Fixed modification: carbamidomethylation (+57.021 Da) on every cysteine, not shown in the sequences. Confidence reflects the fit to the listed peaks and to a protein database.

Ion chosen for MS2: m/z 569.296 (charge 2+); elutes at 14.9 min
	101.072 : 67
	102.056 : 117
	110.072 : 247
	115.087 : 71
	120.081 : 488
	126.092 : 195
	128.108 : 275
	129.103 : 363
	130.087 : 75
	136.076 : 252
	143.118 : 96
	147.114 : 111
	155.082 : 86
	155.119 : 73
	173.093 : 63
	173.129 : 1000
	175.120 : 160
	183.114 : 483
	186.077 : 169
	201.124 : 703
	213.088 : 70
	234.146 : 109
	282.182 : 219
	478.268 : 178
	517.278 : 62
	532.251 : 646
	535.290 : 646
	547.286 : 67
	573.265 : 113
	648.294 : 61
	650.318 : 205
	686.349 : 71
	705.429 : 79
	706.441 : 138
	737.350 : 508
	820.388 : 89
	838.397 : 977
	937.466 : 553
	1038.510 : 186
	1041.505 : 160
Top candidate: VTVTSDGPFSK
ID confidence: 0.99
Next best: n/a
PTMs: none
Explained intensity: 69%
Backbone bonds with an ion: 9 of 10
Observed mass: 1136.577 Da
Residues the ladder does not order: P8-F9
Explained peaks: immonium F 120.081, y1-H2O 129.103, y1-NH3 130.087, y1 147.114, int(GP) 155.082, a2 173.129, b2-H2O 183.114, b2 201.124, y2 234.146, b3-H2O 282.182, y4 478.268, y5-H2O 517.278, y5 535.290, y6 650.318, y7 737.350, y8-H2O 820.388, y8 838.397, y9 937.466, y10 1038.510

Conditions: Sample organism: Zea mays. Proteins were cut into peptides with trypsin. Setup: Q Exactive Plus, HCD.